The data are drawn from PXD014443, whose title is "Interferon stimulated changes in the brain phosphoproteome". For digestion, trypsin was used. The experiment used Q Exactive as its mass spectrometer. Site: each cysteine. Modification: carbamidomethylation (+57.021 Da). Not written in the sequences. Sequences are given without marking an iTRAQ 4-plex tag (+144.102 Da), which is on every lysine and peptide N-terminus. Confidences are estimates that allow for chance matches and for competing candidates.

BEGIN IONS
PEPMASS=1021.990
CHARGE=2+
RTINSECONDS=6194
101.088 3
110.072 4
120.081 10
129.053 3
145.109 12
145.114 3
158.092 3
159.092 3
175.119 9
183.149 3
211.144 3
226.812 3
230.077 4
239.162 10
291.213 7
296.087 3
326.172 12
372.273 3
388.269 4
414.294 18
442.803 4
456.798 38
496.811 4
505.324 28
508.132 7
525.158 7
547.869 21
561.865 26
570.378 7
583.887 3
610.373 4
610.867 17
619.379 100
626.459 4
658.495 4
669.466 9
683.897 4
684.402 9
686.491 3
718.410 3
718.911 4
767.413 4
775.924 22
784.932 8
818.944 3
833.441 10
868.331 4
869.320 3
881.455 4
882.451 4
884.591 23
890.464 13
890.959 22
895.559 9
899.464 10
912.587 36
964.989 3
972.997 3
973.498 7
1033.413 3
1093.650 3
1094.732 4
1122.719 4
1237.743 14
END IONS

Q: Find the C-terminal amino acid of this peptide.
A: F = phenylalanine.

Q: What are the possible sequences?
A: IRKPEPLDES[+79.9663]DNDF
Assignment confidence: 99%

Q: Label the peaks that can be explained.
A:
F immonium 120.081
cleaved tag 145.109
internal PL-CO 183.149
internal PL 211.144
internal DN 230.077
internal PLD 326.172
b2 414.294
internal LDES[+79.9663] 525.158
b7++ 561.865
b8-H2O++ 610.373
b8-NH3++ 610.867
b8++ 619.379
a3 658.495
b3-NH3 669.466
b9++ 683.897
b3 686.491
b10-H3PO4++ 718.410
b10-H3PO4++ iso1 718.911
b11-H3PO4++ 775.924
a5 884.591
b13-H3PO4++ 890.464
b13-H3PO4++ iso1 890.959
b5-NH3 895.559
b5 912.587
parent-H3PO4++ 972.997
parent-H3PO4++ iso1 973.498
y9-H3PO4 1033.413
a7 1094.732
b7 1122.719
b8 1237.743

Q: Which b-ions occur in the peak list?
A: b2, b3, b5, b7, b8 and b9.

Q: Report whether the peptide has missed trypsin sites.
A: missed=1; after R2.